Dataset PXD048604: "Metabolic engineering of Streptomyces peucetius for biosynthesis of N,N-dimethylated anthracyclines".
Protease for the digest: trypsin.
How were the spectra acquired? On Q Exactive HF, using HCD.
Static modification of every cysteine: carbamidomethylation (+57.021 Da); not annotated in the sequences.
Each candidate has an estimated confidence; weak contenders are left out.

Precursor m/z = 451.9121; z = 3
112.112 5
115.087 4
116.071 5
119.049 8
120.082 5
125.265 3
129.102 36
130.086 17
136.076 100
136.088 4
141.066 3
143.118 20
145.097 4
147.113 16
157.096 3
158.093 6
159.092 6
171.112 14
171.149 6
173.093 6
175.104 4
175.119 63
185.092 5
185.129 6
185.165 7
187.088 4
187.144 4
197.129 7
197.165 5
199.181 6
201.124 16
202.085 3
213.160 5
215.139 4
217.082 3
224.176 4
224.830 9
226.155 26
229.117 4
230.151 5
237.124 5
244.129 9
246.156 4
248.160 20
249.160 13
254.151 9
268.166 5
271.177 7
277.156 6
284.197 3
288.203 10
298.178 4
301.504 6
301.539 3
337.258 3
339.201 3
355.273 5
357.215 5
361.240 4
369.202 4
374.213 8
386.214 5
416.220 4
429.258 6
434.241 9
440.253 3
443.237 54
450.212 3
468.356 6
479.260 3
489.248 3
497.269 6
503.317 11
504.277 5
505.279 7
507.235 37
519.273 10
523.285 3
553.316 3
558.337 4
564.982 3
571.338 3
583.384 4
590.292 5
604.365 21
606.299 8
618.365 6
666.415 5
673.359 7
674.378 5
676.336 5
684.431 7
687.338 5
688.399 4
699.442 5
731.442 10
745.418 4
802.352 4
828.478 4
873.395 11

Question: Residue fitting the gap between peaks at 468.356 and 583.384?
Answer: The step is 115.028; aspartate (D) has residue mass 115.027 and matches it.

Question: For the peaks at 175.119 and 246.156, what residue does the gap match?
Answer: It works out to 71.037, which fits alanine (A) (residue mass 71.037).

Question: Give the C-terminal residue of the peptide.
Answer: Arginine, i.e. R.

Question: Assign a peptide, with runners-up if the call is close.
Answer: {"KIIIDTYGGM(+15.99)AR": "99%"}

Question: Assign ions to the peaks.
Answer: 136.076 immonium Y | 158.093 y1-NH3 | 175.119 y1 | 224.176 b2-H2O | 246.156 y2 | 337.258 b3-H2O | 355.273 b3 | 386.214 y4-CH4SO | 443.237 y5-CH4SO | 450.212 y4 | 468.356 b4 | 507.235 y5 | 583.384 b5 | 606.299 y6-CH4SO | 666.415 b6-H2O | 684.431 b6

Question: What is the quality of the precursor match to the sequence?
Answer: m/z (calc) = 451.9114; error = +1.7 ppm.

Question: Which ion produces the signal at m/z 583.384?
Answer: m/z 583.384 is b5: the first 5 residues (KIIID), charge 1+.

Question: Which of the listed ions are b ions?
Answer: b3, b4, b5 and b6.